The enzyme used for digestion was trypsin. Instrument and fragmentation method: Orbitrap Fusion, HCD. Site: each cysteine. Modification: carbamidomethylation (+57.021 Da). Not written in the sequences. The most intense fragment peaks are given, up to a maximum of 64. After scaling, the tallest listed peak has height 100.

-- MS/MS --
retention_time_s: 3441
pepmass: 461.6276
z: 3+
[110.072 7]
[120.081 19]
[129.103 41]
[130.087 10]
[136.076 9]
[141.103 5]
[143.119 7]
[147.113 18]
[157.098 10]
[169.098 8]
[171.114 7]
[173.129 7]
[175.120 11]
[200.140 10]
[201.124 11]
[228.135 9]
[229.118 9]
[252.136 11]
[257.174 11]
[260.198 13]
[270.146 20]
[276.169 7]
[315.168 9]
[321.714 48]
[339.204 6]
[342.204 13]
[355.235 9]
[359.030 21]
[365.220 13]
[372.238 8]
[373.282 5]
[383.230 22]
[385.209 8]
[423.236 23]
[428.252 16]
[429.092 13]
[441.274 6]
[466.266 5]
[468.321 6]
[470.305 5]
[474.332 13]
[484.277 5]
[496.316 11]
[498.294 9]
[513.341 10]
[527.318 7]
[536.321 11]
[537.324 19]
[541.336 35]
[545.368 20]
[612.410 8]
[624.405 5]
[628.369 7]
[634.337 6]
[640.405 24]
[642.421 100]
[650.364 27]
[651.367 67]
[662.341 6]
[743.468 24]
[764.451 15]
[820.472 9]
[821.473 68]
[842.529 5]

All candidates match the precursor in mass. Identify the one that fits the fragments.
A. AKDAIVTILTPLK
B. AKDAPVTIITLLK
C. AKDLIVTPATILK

Choose C, AKDLIVTPATILK. b and y ions matched: 4 for A, 6 for B and 14 for C.

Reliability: almost certain, 99%
Ions assigned:
y6 642.421
b8-NH3 821.473
y6^2 321.714
y1-H2O 129.103
b5 541.336
y7 743.468
b6 640.405
int. PATI 383.230
int. TPA 270.146
y5 545.368
y1 147.113
b4 428.252
int. DLI 342.204
y2 260.198
y4 474.332
int. VT 201.124
int. TPA-H2O 252.136
int. PATIL 496.316
a5 513.341
b2 200.140
y1-NH3 130.087
int. DL 229.118
b3 315.168
a6 612.410
y7^2 372.238
int. PA 169.098
int. VT-CO 173.129
int. DLIV 441.274
int. PA-CO 141.103
y3 373.282
y6-H2O 624.405
Likely interfering peptide: VGINIFTR/2 at m/z 460.27, with b2 157.098, y1 175.120, y2 276.169, y3 423.236, y4 536.321, y5 650.364, y7 820.472